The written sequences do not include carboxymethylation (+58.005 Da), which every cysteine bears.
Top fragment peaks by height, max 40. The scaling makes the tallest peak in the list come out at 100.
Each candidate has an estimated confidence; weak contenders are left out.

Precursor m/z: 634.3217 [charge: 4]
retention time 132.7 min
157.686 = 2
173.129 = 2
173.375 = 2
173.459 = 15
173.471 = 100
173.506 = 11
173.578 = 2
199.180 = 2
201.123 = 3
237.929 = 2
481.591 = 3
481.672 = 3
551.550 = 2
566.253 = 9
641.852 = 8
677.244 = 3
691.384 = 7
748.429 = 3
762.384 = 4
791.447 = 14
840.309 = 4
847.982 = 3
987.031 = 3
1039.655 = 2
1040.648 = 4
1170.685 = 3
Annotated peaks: 641.852 [y10²⁺] | 691.384 [y11²⁺] | 791.447 [y13²⁺] | 847.982 [y14²⁺] | 987.031 [y16²⁺] | 201.123 [b2] | 677.244 [b6] | 840.309 [b7] | 173.129 [a2]
Top hit: LSCAEDYLSLVLNRLCVLHEK
Confidence in the match: 90%
Lower-ranked matches: -
Mods: only the fixed ones; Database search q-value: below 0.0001; Observed mass: 2533.258 Da

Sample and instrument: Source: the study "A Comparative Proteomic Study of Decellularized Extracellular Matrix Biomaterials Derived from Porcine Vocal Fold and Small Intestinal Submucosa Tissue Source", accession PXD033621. Organism of origin: Sus scrofa. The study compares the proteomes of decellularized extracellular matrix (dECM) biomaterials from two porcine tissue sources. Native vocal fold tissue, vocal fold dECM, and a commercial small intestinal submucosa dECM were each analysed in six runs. Sample details: material: vocal fold; treatment: native (not decellularized). Digestion of the proteins employed trypsin. Acquisition instrument: Orbitrap Fusion.